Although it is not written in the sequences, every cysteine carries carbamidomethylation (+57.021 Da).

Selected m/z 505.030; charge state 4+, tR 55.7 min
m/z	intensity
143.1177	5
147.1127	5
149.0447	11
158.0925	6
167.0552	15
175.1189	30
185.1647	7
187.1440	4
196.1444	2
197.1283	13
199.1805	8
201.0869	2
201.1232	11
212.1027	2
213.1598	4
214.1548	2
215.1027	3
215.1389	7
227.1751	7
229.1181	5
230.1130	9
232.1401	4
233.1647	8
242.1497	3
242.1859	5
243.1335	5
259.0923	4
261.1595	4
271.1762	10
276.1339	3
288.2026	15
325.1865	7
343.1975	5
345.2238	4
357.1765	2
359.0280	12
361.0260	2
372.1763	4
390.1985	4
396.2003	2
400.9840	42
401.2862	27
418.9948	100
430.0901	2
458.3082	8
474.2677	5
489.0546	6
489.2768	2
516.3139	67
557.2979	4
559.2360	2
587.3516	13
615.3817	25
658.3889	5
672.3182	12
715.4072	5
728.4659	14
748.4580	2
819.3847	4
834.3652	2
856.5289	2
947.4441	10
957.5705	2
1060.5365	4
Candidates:
  IKAEDDFQLTQLVDILR (99%)
Monoisotopic mass: 2016.0892 Da
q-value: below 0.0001
Organism: Aliivibrio salmonicida
Order taken from the database: I1-K2, A3-D5
Marked peaks: 516.3139 (y4) | 175.1189 (y1) | 401.2862 (y3) | 615.3817 (y5) | 288.2026 (y2) | 728.4659 (y6) | 672.3182 (b6) | 271.1762 (y2-NH3) | 947.4441 (b8) | 325.1865 (internal-QLT-H2O) | 158.0925 (y1-NH3) | 242.1859 (b2) | 343.1975 (internal-QLT) | 819.3847 (b7) | 1060.5365 (b9) | 557.2979 (b5) | 856.5289 (y7) | 957.5705 (y8)

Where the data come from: Sample from Aliivibrio salmonicida LFI1238. Sample details: strain: LFI1238; medium: minimal medium with 1% beta-chitin as sole carbon source; time: mid-exponential phase. The peptides result from digestion with trypsin. The instrument was Q Exactive, and the fragmentation method was HCD.